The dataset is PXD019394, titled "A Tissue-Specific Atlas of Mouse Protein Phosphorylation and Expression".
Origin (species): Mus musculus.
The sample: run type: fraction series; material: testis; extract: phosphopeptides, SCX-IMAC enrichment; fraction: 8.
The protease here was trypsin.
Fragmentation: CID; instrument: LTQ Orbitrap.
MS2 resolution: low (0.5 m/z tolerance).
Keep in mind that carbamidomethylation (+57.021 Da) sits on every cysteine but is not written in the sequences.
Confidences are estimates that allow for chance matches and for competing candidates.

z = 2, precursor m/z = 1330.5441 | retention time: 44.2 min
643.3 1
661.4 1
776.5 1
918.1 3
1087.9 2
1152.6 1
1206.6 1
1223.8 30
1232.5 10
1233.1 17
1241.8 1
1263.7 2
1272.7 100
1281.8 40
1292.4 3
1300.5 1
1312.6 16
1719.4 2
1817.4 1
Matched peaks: {"y5-H2O": 643.3, "y5": 661.4, "y6": 776.5, "y15-H3PO4++": 918.1, "y9": 1223.8, "a11": 1272.7, "precursor-H3PO4++": 1281.8}
Call: EIQDLEDTERAHS[+79.9663]S[+79.9663]LDEDLER
Reliability: 0.70
Could also be: EIQDLEDT[+79.9663]ERAHS[+79.9663]SLDEDLER - 0.10; EIQDLEDT[+79.9663]ERAHSS[+79.9663]LDEDLER - 0.05
The site of the modification is ambiguous.
From protein: Inactive serine/threonine-protein kinase TEX14 (Tex14, Q7M6U3); Protein positions: 1345-1365; Organism: Mus musculus